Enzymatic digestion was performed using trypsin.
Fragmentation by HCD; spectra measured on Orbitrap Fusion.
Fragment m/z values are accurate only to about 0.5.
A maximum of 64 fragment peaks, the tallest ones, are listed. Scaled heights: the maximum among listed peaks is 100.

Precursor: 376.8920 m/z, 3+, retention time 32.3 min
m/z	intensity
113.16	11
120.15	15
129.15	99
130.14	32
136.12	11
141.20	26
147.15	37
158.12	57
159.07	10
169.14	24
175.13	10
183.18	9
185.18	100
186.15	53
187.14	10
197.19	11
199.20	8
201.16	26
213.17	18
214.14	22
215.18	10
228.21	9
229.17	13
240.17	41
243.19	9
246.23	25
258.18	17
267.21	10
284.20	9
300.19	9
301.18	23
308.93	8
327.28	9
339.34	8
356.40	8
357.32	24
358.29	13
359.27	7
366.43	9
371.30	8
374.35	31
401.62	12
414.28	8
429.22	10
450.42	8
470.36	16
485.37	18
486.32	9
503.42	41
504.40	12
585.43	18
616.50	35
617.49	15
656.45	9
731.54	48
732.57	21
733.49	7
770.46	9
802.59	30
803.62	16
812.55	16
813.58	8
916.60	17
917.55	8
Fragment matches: {"y(1)+ +K": 147.15, "y(2)+ +V": 246.23, "y(3)+ +K": 374.35, "y(4)+ +E": 503.42, "y(5)+ +I": 616.50, "y(5)++": 308.93, "y(6)+ +D": 731.54, "y(6)++": 366.43, "y(7)+ +A": 802.59, "y(8)+ +N": 916.60, "b(2)+ +LV": 213.17, "b(3)+ +N": 327.28, "y(1)-H2O+": 129.15, "y(2)-H2O+": 228.21, "y(3)-H2O+": 356.40, "a(2)+": 185.18, "y(3)-NH3+ or y(6)-H2O++": 357.32, "precursor-H2O+++": 371.30, "y(4)+ iso1": 504.40, "y(5)+ iso1": 617.49, "y(6)+ iso1": 732.57, "y(7)+ iso1": 803.62, "y(8)+ iso1": 917.55}
Assignment: LVNADIEKVK
Certainty: firm
Runners-up: none in contention
Mods: none | Elemental formula: C50H89N13O16 | Matched intensity: 49% | Observed mass: 1127.654 Da | Residues the ladder does not order: L1-V2